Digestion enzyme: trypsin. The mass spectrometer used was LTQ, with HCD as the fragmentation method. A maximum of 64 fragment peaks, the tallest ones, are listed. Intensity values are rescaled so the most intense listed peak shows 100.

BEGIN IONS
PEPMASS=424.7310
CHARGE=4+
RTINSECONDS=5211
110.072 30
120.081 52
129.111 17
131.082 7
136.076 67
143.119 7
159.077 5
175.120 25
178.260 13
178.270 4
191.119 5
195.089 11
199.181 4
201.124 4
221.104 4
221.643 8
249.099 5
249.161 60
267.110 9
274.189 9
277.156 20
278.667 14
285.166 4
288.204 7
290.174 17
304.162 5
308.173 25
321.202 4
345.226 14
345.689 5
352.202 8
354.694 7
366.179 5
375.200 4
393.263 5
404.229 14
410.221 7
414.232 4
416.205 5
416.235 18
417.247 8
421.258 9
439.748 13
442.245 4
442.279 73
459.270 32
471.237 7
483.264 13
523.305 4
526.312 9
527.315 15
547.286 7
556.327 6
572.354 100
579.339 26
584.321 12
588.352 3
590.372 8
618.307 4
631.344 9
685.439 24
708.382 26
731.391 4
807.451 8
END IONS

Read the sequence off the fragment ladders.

In neutral form, the 4+ precursor at m/z 424.7310 has a mass of 1694.895 Da.

y-ion ladder, read starting at the C-terminus, from H2O plus a proton (19.018):
y1 175.120: +156.102 = R
y2 274.189: +99.069 = V
y3 345.226: +71.037 = A
y4 442.279: +97.053 = P
y5 579.339: +137.060 = H
y6 708.382: +129.043 = E
y7 807.451: +99.069 = V
Final y -> MH+: 888.45 = a gap (residues unknown)

b ladder from the N-terminus, baseline proton = 1.007:
b 308.173: +307.166 = a gap (residues unknown)
b 421.258: +113.085 = L/I
b 584.321: +163.063 = Y
b 731.391: +147.070 = F

The complement of y 807.451 lies 158.07 from b 731.391: a gap that fits A + S, or G + T (order open)

So far the sequence reads {307.166}LYF{158.07}VEHPAVR, with masses in place of the unread parts. L = Leu or Ile.

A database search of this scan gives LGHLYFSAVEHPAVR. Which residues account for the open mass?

The gap of 307.166 is LGH, calculated 307.164.
The gap of 158.07 is SA, calculated 158.069.
Its calculated mass is 1694.889 Da, and the precursor gives 1694.895.

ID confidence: very strong
Marked peaks:
110.072  immonium H
120.081  immonium F
131.082  int. SA-CO
136.076  immonium Y
143.119  a2
159.077  int. SA
175.120  y1
195.089  int. GH
221.643  y4^2+
249.099  int. EH-H2O
249.161  int. LY-CO
267.110  int. EH
274.189  y2
277.156  int. LY
290.174  y5^2+
308.173  b3
345.226  y3
345.689  y6-H2O^2+
354.694  y6^2+
366.179  int. VEH
393.263  a4
404.229  y7^2+
421.258  b4
439.748  y8^2+
442.279  y4
471.237  int. GHLY
483.264  y9^2+
556.327  a5
579.339  y5
584.321  b5
708.382  y6
731.391  b6
807.451  y7